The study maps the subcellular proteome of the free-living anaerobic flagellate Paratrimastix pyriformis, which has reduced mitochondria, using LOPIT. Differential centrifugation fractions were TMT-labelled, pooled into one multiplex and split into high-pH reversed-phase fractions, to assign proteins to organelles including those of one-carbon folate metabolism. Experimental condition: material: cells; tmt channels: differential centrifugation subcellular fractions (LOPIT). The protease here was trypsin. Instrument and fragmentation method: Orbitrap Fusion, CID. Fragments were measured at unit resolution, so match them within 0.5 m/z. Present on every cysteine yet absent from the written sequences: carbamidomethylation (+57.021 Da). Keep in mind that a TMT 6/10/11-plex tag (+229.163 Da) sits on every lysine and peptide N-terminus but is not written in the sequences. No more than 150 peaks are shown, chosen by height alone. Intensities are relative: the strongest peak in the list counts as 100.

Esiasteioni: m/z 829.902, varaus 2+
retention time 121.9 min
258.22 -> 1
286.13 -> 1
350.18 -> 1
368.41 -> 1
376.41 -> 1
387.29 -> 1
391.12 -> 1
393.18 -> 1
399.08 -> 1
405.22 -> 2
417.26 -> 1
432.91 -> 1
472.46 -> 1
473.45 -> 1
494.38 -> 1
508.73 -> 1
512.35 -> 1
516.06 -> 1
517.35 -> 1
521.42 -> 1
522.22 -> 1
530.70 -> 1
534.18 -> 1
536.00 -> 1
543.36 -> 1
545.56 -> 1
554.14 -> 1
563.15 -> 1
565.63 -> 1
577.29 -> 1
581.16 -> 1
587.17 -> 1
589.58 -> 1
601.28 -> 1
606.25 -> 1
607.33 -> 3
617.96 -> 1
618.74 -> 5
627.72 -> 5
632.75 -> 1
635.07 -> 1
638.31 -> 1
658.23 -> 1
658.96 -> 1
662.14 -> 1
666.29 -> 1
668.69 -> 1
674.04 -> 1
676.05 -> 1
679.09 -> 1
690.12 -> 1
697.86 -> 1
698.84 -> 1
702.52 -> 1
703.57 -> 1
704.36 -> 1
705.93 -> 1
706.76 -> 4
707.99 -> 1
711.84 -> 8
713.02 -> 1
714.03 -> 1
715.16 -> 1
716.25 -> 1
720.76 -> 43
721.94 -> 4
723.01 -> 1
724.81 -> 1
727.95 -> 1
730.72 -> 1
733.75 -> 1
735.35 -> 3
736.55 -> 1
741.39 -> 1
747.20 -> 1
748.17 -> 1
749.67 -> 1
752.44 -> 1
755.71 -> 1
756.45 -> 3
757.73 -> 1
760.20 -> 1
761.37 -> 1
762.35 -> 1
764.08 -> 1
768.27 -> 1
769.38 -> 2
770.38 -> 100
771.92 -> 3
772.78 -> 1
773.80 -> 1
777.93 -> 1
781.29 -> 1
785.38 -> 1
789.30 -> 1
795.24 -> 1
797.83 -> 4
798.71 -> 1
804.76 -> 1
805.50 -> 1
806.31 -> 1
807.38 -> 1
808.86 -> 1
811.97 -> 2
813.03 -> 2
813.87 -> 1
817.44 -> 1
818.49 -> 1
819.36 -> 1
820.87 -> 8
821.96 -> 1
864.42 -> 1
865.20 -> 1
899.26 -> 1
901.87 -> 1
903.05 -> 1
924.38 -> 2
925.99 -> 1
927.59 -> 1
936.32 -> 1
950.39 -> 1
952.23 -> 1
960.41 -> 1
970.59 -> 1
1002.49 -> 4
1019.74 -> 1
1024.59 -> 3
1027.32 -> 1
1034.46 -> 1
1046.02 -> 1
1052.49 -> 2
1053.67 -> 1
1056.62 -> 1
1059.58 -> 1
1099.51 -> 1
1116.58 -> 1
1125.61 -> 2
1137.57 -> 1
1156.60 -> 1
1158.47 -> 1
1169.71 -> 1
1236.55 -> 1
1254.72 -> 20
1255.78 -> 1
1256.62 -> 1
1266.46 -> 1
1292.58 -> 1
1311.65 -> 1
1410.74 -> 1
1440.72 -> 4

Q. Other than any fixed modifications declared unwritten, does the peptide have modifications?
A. None to report.

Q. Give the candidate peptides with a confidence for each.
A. YTIQECTEWVT
Posterior probability: 99%

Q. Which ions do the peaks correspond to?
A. 607.33 b3, 735.35 b4, 1024.59 b6, 1254.72 b8, 1440.72 b9, 820.87 prec-H2O++, 1255.78 b8 iso1

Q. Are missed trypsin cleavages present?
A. Zero missed sites.

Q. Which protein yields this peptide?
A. Guanine nucleotide-binding protein (PAPYR_234, A0ABQ8UVT2), residues 146 to 156.